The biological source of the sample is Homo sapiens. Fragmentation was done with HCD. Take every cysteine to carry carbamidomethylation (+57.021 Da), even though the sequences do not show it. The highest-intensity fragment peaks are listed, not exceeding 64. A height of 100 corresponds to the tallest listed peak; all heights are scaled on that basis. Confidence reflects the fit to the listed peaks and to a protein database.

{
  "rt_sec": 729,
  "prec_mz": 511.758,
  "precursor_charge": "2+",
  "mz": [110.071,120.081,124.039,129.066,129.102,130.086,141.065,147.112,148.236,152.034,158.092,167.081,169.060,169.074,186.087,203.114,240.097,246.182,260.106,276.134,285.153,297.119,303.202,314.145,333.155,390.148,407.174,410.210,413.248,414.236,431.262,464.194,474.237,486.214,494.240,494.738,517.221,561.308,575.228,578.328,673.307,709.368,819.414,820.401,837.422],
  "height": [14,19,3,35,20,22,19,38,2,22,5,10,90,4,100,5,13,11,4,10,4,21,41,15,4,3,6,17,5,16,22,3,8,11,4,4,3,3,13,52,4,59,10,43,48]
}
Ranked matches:
1) GQQMFQGVK - almost certain
Chemical formula: C44H71N13O13S | Theoretical neutral mass: 1021.5015 Da | Share of listed intensity explained: 77% | Cleavages seen: 7 of 8 | Taxon: Homo sapiens | Order not fixed by the main ion series: G1-Q2
Ion assignments:
120.08	imm. F
129.10	y1-H2O
130.09	y1-NH3
147.11	y1
158.09	a2
169.06	b2-NH3
186.09	b2
246.18	y2
260.11	int. QM
276.13	int. FQ
285.15	int. QGV
297.12	b3-NH3
303.20	y3
314.15	b3
333.16	int. FQG
407.17	int. QMF
413.25	y4-H2O
414.24	y4-NH3
431.26	y4
464.19	int. MFQG
575.23	b5-NH3
578.33	y5
709.37	y6
820.40	y7-NH3
837.42	y7